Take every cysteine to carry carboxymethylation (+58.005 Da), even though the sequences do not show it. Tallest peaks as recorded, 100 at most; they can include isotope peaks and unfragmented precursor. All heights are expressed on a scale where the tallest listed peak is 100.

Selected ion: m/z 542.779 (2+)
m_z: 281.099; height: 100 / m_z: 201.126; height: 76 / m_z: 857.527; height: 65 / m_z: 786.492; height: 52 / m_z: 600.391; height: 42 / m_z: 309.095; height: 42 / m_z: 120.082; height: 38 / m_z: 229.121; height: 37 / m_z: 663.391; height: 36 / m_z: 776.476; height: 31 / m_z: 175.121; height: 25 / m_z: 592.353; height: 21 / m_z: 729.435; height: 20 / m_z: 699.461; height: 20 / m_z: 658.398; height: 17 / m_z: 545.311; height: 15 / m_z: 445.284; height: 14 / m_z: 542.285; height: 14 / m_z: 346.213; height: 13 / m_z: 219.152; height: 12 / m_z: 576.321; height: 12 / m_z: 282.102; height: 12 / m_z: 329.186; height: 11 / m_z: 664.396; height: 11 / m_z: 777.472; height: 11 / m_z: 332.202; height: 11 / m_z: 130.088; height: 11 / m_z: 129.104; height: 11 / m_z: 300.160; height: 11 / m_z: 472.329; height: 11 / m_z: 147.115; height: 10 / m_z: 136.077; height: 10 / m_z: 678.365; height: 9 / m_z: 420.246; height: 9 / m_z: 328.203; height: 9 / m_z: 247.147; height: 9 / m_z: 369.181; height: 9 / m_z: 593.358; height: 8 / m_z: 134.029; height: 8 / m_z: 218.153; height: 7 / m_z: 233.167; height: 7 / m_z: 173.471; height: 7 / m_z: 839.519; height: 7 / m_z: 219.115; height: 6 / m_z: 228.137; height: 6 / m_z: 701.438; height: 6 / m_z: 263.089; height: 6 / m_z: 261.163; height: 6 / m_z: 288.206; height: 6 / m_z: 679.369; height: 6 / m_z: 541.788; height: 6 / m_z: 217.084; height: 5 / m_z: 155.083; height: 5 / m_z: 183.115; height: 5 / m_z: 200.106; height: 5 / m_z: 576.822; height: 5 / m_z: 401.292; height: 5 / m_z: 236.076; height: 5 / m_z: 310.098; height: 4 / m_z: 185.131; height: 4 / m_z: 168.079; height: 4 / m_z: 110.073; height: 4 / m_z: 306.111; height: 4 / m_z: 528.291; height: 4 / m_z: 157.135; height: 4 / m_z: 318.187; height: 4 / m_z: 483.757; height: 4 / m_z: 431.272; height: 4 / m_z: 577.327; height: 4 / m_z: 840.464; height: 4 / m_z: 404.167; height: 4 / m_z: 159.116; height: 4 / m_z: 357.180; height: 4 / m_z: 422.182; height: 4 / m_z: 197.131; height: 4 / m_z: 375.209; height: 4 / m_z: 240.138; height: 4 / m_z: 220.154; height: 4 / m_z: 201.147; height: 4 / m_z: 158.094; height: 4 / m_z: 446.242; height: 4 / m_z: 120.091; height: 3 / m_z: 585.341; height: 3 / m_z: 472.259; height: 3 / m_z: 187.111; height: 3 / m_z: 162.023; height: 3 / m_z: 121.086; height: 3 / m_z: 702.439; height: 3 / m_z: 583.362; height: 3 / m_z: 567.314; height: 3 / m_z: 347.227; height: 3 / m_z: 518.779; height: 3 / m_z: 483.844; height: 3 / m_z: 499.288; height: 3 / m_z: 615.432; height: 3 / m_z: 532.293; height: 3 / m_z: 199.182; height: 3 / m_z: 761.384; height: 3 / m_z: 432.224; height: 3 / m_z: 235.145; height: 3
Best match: CFLAFVQAK
Posterior probability: 99%
Modified residues: only the fixed ones; Share of listed intensity explained: 44%; Cleavages seen: 7 of 8; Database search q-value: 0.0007; Protein's organism: Sus scrofa; Neutral mass: 1083.543 Da; Residues whose order the peaks leave open: C1-F2
Identified fragments: 147.12 y1; 218.15 y2; 346.21 y3; 445.28 y4; 592.35 y5; 663.39 y6; 332.20 y6^2; 776.48 y7; 309.10 b2; 422.18 b3; 129.10 y1-H2O; 130.09 y1-NH3; 201.13 y2-NH3; 328.20 y3-H2O; 329.19 y3-NH3; 404.17 b3-H2O; 134.03 a1; 281.10 a2; 318.19 internal-AFV; 375.21 internal-FVQ; 431.27 internal-LAFV; 120.08 imm F; 121.09 imm F M+1; 282.10 a2 M+1; 310.10 b2 M+1; 593.36 y5 M+1; 664.40 y6 M+1
Probably mixed in: DLASVQALLR [z=2] - 175.12 y1; 229.12 b2; 288.21 y2; 300.16 b3; 401.29 y3; 472.33 y4; 600.39 y5; 699.46 y6; 786.49 y7; 857.53 y8

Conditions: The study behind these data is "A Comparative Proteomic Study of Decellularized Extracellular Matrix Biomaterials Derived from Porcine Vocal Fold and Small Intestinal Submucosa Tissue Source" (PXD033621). Organism: Sus scrofa. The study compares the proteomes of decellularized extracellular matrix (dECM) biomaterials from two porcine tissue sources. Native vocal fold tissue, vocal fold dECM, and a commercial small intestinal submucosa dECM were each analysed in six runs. Sample details: material: small intestinal submucosa; treatment: decellularized (commercial). The digestion used trypsin. Which instrument? Orbitrap Fusion.